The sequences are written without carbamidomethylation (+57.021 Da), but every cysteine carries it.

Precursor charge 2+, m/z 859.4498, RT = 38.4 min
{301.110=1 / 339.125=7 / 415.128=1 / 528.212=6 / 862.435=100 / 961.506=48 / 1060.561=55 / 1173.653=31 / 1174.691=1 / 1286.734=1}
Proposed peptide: QGDMLLVVPEGAYAVR (prob. 0.90)
PTMs: none; Calculated mass: 1716.8869 Da; Share of listed intensity explained: 97%; Bonds covered: 6 of 15; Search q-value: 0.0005; Taxon: Corchorus olitorius; Neutral mass: 1716.885 Da; Stretches of unproven order: Q1-D3, P9-R16
What each peak is: b3 = 301.110 | b4-NH3 = 415.128 | b5-NH3 = 528.212 | y8 = 862.435 | y9 = 961.506 | y10 = 1060.561 | y11 = 1173.653 | y12 = 1286.734

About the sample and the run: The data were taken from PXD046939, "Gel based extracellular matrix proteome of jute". The sample comes from Corchorus olitorius. Sample details: strain: O-4; material: seedling. Digestion was done with trypsin. Acquisition instrument: TripleTOF 6600.